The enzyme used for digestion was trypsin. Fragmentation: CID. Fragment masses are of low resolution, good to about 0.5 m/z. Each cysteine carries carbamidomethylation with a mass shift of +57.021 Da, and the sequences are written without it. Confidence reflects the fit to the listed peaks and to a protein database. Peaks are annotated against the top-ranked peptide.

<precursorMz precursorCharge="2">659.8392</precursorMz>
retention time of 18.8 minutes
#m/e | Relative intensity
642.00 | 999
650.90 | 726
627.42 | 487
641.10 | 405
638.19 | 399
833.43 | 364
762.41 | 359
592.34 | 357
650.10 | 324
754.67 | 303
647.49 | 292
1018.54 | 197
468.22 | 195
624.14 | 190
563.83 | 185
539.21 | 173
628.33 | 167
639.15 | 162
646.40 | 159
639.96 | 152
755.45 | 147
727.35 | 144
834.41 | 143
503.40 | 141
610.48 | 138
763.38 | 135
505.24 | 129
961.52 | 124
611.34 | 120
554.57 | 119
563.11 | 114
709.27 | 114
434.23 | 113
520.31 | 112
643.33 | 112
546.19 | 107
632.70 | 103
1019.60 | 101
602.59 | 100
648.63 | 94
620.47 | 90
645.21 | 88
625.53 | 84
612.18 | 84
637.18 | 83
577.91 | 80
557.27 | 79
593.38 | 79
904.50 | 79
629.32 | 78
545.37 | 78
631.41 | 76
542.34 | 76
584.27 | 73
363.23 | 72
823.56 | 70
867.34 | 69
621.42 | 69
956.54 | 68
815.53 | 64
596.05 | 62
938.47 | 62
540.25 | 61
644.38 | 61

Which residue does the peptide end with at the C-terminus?
That is arginine (R).

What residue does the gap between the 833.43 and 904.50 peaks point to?
The spacing comes out at 71.07. That corresponds to alanine (A), residue mass 71.04.

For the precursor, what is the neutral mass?
(m/z − 1.00728) × 2 = 1317.664 Da.

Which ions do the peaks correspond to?
y_3	363.23
y_4	434.23
y_5	505.24
y_6	592.34
y_8	762.41
y_9	833.43
y_10	904.50
y_11	961.52
y_12	1018.54
y_13++	545.37
y_14++	596.05
b_8	557.27
b_10	727.35
b_13	956.54
y_9-H2O	815.53
b_7-H2O	468.22
b_8-H2O	539.21
b_10-H2O	709.27
b_12-H2O	867.34
b_13-H2O	938.47
prec-H2O++	650.90
y_6 13C	593.38
y_8 13C	763.38
y_9 13C	834.41
y_12 13C	1019.60

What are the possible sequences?
1. AGTAGGAAVASAASTR [very strong, 99%]

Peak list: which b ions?
b8, b10 and b13.

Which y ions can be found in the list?
y3, y4, y5, y6, y8, y9, y10, y11, y12, y13 and y14.